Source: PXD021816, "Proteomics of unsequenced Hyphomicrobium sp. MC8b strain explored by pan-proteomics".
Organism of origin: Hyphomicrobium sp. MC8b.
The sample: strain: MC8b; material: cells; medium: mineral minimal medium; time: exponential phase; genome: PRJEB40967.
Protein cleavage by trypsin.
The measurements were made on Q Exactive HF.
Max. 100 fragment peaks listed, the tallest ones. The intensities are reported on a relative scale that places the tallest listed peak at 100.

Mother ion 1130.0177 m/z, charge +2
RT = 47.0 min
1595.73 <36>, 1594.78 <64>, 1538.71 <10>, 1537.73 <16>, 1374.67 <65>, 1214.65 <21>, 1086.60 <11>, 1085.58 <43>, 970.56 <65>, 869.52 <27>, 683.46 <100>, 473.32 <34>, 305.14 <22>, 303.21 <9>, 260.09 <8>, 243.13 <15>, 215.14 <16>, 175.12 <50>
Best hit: IEDGSYGYC(+57.02)EDTGEPIGLKR, probability 0.99
PTMs: carbamidomethylation on C9
Chemical formula: C96H147N25O36S
Theoretical neutral mass: 2258.0161 Da
Explained intensity: 87%
Bond coverage: 12 of 19
Measured neutral mass: 2258.021 Da
Residues whose order the peaks leave open: I1-E2, D3-Y6, G13-E14, P15-I16, G17-L18
Annotation:
m/z 175.12: y1
m/z 215.14: a2
m/z 243.13: b2
m/z 260.09: int. DGS
m/z 303.21: y2
m/z 473.32: y4
m/z 683.46: y6
m/z 869.52: y8
m/z 970.56: y9
m/z 1085.58: y10
m/z 1214.65: y11
m/z 1374.67: y12
m/z 1537.73: y13
m/z 1594.78: y14